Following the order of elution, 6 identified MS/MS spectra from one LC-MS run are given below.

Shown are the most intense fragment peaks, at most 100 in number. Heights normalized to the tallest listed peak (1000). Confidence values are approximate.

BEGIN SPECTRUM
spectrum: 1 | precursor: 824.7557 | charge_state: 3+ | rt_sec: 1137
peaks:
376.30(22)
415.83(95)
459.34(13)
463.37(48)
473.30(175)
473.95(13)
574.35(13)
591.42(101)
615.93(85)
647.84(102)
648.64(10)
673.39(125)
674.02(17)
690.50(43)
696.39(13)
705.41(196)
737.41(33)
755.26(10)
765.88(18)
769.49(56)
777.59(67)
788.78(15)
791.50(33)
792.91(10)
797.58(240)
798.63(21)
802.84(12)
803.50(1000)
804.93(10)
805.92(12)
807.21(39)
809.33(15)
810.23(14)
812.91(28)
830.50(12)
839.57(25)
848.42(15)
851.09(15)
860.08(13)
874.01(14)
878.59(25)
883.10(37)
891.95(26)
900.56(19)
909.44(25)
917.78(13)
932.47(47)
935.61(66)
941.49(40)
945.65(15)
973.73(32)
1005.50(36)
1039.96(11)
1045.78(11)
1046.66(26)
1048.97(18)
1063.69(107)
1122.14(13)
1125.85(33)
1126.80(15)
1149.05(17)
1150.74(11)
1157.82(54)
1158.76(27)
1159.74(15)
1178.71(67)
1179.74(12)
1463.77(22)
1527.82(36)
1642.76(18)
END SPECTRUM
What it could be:
* (+229.16)-GK(+229.16)ADDM(+15.99)SDDQGTSVQSK(+229.16) (confidence 99%)
Mass error: +1.4 ppm | Precursor neutral mass: 2471.245 Da | Residues the ladder does not order: G1-D4, M6-D8
Labelled peaks: 376.30 -> y1 | 415.83 -> b4++ | 463.37 -> y2 | 473.30 -> b5++ | 591.42 -> y3 | 673.39 -> y4-NH3 | 690.50 -> y4 | 705.41 -> b9++ | 769.49 -> b10++ | 777.59 -> y5 | 812.91 -> y13-H2O++ | 839.57 -> b12-H2O++ | 878.59 -> y6 | 883.10 -> b13-H2O++ | 891.95 -> b13++ | 932.47 -> b14-H2O++ | 935.61 -> y7 | 941.49 -> b14++ | 1005.50 -> b15++ | 1046.66 -> y8-NH3 | 1063.69 -> y8 | 1178.71 -> y9 | 1527.82 -> y12

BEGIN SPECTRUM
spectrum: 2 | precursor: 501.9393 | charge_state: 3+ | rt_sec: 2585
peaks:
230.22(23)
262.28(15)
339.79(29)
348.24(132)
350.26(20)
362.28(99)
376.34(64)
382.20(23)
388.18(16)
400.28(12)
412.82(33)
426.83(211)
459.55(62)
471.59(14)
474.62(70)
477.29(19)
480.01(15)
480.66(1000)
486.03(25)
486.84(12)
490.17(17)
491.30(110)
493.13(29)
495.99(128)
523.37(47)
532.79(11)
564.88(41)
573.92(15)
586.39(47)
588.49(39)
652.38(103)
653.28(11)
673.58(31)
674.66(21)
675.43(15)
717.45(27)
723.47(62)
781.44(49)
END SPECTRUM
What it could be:
* (+229.16)-GLWHEEM(+15.99)K(+229.16) (confidence 99%)
Mass error: +0.2 ppm | Precursor neutral mass: 1502.796 Da | Residues the ladder does not order: G1-W3
Labelled peaks: 362.28 -> b4++ | 376.34 -> y1 | 426.83 -> b5++ | 491.30 -> b6++ | 495.99 -> prec-H2O+++ | 523.37 -> y2 | 564.88 -> b7++ | 586.39 -> b3 | 652.38 -> y3 | 653.28 -> y3 13C | 723.47 -> b4 | 781.44 -> y4

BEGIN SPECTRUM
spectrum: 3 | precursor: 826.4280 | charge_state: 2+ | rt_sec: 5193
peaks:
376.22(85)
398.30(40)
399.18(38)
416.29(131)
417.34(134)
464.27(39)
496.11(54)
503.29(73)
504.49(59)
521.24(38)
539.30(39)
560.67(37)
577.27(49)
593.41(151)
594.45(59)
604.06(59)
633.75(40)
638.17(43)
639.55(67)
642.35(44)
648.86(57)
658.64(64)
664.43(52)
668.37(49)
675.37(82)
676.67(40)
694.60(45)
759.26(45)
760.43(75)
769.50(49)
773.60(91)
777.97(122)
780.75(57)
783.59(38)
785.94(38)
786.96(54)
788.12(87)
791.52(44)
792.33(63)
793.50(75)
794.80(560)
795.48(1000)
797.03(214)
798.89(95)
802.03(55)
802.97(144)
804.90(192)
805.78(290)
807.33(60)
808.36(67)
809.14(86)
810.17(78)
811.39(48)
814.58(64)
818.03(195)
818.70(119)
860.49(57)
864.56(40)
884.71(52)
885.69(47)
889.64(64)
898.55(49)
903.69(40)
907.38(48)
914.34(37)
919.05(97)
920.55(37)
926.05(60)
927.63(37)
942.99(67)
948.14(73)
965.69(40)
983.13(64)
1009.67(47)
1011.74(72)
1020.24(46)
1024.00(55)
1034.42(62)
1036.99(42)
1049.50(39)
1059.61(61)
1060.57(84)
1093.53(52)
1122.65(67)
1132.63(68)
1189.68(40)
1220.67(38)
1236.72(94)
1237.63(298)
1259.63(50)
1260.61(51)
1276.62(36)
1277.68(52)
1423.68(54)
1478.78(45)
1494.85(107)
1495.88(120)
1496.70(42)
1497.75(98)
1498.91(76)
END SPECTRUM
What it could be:
* (+229.16)-YAEAENTIDQLR (confidence 90%)
Mass error: -0.1 ppm | Precursor neutral mass: 1650.841 Da | Residues the ladder does not order: T7-D9, Q10-R12
Labelled peaks: 398.30 -> y3-H2O | 416.29 -> y3 | 464.27 -> b2 | 593.41 -> b3 | 594.45 -> b3 13C | 664.43 -> b4 | 793.50 -> b5 | 889.64 -> b6-H2O | 907.38 -> b6 | 1059.61 -> y9 | 1236.72 -> b9 | 1259.63 -> y11

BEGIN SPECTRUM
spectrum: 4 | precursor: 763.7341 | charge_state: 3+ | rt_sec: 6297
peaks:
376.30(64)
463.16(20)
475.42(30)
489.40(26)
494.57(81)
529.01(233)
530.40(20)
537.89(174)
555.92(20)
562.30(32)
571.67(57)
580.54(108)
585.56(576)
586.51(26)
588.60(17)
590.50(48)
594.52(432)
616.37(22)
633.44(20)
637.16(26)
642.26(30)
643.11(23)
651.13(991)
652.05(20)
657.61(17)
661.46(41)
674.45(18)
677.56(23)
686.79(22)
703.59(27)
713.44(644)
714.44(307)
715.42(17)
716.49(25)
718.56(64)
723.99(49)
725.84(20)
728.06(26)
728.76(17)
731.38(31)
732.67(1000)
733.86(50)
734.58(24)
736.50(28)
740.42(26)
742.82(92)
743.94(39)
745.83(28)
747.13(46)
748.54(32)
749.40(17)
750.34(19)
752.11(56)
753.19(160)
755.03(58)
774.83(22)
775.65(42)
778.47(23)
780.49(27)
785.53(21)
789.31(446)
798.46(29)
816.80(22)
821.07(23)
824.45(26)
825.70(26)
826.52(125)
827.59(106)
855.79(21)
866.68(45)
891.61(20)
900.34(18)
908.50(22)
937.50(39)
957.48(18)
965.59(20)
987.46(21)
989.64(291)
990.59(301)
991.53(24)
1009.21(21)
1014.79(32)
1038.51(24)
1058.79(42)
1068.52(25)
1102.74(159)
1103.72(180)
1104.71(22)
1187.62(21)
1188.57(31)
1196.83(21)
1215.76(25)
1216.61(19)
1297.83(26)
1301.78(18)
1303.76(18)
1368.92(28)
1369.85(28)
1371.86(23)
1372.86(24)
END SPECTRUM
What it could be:
* (+229.16)-HTSSGC(+57.02)QSIIYIPQDVVR (confidence 99%)
Mass error: +0.8 ppm | Precursor neutral mass: 2288.180 Da | Residues the ladder does not order: H1-S4, G5-Q7, Q14-R18
Labelled peaks: 494.57 -> b7++ | 529.01 -> b8-H2O++ | 537.89 -> b8++ | 585.56 -> b9-H2O++ | 594.52 -> b9++ | 616.37 -> y5 | 651.13 -> b10++ | 713.44 -> y6 | 714.44 -> y6 13C | 732.67 -> b11++ | 789.31 -> b12++ | 824.45 -> y14++ | 826.52 -> y7 | 987.46 -> b7 | 989.64 -> y8 | 1102.74 -> y9 | 1187.62 -> b9 | 1215.76 -> y10 | 1216.61 -> y10 13C

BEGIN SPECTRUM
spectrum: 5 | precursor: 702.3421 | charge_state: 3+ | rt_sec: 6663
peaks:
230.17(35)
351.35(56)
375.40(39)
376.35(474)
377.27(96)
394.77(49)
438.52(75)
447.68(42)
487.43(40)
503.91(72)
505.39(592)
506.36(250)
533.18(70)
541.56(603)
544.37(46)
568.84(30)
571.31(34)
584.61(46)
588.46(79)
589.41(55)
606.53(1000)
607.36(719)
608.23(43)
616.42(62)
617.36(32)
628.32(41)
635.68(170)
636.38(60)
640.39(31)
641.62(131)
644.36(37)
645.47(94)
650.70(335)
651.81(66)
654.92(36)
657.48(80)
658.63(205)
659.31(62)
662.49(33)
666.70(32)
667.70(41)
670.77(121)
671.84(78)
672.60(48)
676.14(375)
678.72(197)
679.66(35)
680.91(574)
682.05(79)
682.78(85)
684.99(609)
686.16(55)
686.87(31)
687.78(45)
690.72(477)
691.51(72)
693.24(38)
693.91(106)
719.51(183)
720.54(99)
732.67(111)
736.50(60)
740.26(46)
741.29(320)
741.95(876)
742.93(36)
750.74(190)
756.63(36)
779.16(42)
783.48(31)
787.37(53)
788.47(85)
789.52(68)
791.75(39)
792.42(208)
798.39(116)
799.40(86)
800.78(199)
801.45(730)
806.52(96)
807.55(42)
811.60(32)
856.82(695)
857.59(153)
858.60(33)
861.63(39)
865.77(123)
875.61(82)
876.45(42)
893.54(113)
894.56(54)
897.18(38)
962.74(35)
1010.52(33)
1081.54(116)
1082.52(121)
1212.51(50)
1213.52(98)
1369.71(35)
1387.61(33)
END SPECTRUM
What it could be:
* (+229.16)-MYC(+57.02)NPDAMSSLTEK(+229.16) (confidence 99%)
Mass error: -0.0 ppm | Precursor neutral mass: 2104.004 Da | Residues the ladder does not order: M1-N4, P5-D6
Labelled peaks: 376.35 -> y1 | 377.27 -> y1 13C | 487.43 -> y2-H2O | 505.39 -> y2 | 541.56 -> b7++ | 588.46 -> y3-H2O | 606.53 -> y3 | 645.47 -> y10-H2O++ | 650.70 -> b9++ | 684.99 -> b10-H2O++ | 693.91 -> b10++ | 719.51 -> y4 | 720.54 -> y4 13C | 741.29 -> b11-H2O++ | 750.74 -> b11++ | 788.47 -> y5-H2O | 798.39 -> b4 | 800.78 -> b12++ | 806.52 -> y5 | 807.55 -> y5 13C | 865.77 -> b13++ | 875.61 -> y6-H2O | 876.45 -> y6-H2O 13C | 893.54 -> y6 | 894.56 -> y6 13C | 1010.52 -> b6 | 1081.54 -> b7 | 1212.51 -> b8

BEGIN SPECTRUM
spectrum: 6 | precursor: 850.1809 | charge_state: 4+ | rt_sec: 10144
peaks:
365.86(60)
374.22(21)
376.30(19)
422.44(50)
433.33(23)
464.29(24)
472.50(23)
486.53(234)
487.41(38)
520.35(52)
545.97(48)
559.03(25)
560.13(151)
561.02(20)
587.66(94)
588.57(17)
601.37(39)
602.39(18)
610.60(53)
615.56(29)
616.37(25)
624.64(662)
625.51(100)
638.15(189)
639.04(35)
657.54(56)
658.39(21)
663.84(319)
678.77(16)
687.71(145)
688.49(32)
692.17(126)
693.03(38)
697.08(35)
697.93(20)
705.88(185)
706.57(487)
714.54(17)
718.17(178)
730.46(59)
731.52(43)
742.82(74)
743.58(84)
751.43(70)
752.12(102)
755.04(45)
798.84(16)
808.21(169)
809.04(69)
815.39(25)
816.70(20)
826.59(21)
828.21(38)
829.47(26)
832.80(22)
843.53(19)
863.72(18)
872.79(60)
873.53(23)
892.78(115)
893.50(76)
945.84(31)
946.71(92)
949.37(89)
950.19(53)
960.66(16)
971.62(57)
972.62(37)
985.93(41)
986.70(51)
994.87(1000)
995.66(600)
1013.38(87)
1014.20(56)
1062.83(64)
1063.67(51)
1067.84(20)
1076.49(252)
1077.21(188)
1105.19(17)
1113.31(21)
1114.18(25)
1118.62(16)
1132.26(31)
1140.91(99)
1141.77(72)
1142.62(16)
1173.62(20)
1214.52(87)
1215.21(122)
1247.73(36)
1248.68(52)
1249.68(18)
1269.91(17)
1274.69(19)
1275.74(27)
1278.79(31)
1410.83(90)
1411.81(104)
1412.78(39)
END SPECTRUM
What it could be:
* (+229.16)-YAHELQFEYPFEIQVTGGC(+57.02)ELHSGK(+229.16) (confidence 99%)
Mass error: +2.7 ppm | Precursor neutral mass: 3396.694 Da | Residues the ladder does not order: Y1-A2, L5-Q6, P10-E12, G17-H22, G24-K25
Labelled peaks: 433.33 -> y2 | 464.29 -> b2 | 486.53 -> b6++ | 520.35 -> y3 | 560.13 -> b7++ | 587.66 -> y9++ | 601.37 -> b3 | 602.39 -> b3 13C | 624.64 -> b8++ | 638.15 -> y10++ | 663.84 -> y16+++ | 687.71 -> y11++ | 705.88 -> b9++ | 730.46 -> b4 | 751.43 -> y12++ | 808.21 -> y13++ | 892.78 -> b12++ | 949.37 -> b13++ | 971.62 -> b6 | 972.62 -> b6 13C | 994.87 -> y16++ | 1013.38 -> b14++ | 1076.49 -> y17++ | 1113.31 -> b16++ | 1140.91 -> y18++ | 1214.52 -> y19++ | 1247.73 -> b8 | 1410.83 -> b9

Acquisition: Organism(s): Homo sapiens. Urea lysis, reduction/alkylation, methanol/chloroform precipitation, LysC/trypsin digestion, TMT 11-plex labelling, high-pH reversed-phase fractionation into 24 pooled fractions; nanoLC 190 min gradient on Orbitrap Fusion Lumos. The digestion used trypsin. Tandem mass spectra were obtained on Orbitrap Fusion Lumos by means of CID fragmentation. Low-resolution MS/MS; allow 0.5 m/z on fragment masses.